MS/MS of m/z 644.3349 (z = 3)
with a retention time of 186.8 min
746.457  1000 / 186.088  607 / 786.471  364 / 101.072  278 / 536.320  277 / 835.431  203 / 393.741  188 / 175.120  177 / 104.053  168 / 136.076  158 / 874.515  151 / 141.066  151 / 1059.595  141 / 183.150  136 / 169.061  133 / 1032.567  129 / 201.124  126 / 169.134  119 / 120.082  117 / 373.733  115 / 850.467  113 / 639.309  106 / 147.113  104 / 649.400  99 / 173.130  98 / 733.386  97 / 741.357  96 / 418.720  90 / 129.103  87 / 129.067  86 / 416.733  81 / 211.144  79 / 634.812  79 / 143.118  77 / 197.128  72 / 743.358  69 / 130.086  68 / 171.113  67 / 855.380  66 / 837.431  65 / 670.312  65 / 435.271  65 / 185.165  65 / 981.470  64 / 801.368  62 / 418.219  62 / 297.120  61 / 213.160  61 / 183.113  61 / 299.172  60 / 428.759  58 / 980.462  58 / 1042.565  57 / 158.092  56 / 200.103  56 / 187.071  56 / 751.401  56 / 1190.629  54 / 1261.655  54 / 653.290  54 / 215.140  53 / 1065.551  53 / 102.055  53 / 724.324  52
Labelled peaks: 175.120: y1+ +R | 435.271: y3+ +FL | 536.320: y4+ +T | 649.400: y5+ +I | 746.457: y6+ +P | 373.733: y6++ | 874.515: y7+ +Q | 1059.595: y9+ +GQ | 1190.629: y10+ +M | 1261.655: y11+ +A | 186.088: b2+ +AN | 299.172: b3+ +I | 670.312: b7+ | 741.357: b8+ +A | 428.759: y7-H2O++ | 1042.565: y9-NH3+ | 169.061: b2-NH3+ | 653.290: b7-NH3+ | 724.324: b8-NH3+ | 855.380: b9-NH3+ | 158.092: a2+ | 143.118: internal IG-CO | 171.113: internal IG | 183.150: internal PI-CO | 187.071: internal DA | 197.128: internal IT-H2O | 200.103: internal AQ | 211.144: internal PI | 215.140: internal IT | 101.072: immonium Q | 104.053: immonium M | 120.082: immonium F
Best hit: ANIGDAQAMGQQPITFLR 0.99
Modified residues: none
Formula: C83H135N25O26S
Theoretical neutral mass: 1929.9731 Da
Matched intensity: 59%
From protein: Alanine aminotransferase 2 (GPT2, Q8TD30)
Precursor neutral mass: 1929.983 Da
Order not shown by the fragments: A1-N2, G4-Q7, G10-Q11, F16-L17

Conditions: Biological source: Homo sapiens. Sample details: material: cell line; strain: IGROV1CP. Enzymatic digestion was performed using trypsin. Frag. method: HCD.